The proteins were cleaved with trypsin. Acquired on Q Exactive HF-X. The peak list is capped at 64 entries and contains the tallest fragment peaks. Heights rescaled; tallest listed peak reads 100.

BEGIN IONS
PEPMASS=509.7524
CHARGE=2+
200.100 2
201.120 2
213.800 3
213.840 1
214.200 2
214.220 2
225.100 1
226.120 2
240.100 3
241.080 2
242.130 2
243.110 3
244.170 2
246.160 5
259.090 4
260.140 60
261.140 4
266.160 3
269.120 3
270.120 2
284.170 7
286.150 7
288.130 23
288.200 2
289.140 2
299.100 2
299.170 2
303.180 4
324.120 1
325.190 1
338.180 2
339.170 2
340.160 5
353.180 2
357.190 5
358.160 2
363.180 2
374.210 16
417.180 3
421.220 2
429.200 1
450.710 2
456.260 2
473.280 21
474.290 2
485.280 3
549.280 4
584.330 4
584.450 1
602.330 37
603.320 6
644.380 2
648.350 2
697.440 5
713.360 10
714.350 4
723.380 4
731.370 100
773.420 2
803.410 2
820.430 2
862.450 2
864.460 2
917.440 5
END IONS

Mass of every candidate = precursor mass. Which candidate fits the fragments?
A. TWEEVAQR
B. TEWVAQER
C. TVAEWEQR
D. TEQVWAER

A, namely TWEEVAQR. b and y ion matches: 8 for A, 3 for B, 3 for C and 1 for D.

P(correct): 0.99
Fragment annotation:
| m/z | ion |
|---|---|
| 241.08 | int EE-H2O |
| 259.09 | int EE |
| 260.14 | a2 |
| 270.12 | b2-H2O |
| 286.15 | y2-NH3 |
| 288.13 | b2 |
| 299.17 | int VAQ |
| 303.18 | y2 |
| 357.19 | y3-NH3 |
| 358.16 | int EEV |
| 374.21 | y3 |
| 417.18 | b3 |
| 429.20 | int EEVA |
| 450.71 | y7-NH3^2 |
| 456.26 | y4-NH3 |
| 473.28 | y4 |
| 602.33 | y5 |
| 713.36 | y6-H2O |
| 714.35 | y6-NH3 |
| 731.37 | y6 |
| 917.44 | y7 |